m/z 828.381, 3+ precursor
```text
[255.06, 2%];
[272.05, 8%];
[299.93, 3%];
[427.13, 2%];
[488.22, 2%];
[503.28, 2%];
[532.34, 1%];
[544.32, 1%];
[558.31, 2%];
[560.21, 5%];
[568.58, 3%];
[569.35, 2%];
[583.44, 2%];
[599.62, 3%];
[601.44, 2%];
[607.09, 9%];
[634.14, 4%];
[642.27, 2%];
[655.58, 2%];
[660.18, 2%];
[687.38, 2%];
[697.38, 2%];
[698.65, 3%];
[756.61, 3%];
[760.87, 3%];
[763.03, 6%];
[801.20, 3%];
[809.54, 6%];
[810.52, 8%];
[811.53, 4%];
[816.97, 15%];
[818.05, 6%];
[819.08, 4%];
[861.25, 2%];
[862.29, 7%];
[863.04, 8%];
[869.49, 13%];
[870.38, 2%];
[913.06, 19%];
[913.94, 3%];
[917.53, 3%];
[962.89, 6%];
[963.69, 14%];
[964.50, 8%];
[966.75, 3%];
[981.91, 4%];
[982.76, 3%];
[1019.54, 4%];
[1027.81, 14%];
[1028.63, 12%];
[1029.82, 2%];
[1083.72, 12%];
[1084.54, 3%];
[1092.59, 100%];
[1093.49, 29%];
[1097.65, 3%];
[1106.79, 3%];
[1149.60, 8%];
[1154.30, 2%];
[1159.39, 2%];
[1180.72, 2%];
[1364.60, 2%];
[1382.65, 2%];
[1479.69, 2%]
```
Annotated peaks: 558.31 (b4) | 763.03 (y13++) | 862.29 (y15++) | 869.49 (y8) | 870.38 (y8 isotope) | 913.06 (y16++) | 963.69 (y17++) | 1027.81 (y18++) | 1083.72 (y19-H2O++) | 1092.59 (y19++) | 1097.65 (b19-H2O++) | 1106.79 (b19++)
Best candidate: WIEETTAQQEMMK[Label:13C(6)15N(2)]PGQAEDSR[Label:13C(6)15N(4)] - 99%
Modifications: a heavy SILAC label on K13 and a heavy SILAC label on R21
Monoisotopic mass: 2482.1223 Da
Intensity explained: 47%
Bonds covered: 8 of 20
Source protein: Microtubule-actin cross-linking factor 1, isoforms 1/2/3/4 (Macf1, Q9QXZ0)
Location: 1290-1310
Organism: Mus musculus
Measured neutral mass: 2482.121 Da

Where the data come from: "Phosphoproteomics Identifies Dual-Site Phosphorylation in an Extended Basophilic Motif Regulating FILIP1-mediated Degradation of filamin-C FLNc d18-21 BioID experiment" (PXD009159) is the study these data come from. The sample derives from Mus musculus. Sample details: strain: C2; material: myotubes; treatment: electrical pulse stimulation 4 h; time: differentiation day 4; extract: streptavidin pull-down of biotinylated proteins; mixed conditions: BirA* control, BirA*-FLNc d18-21 with biotin, BirA*-FLNc d18-21 without biotin. Enzyme: trypsin. Recorded on LTQ Orbitrap Elite. Fragment tolerance: 0.5 m/z.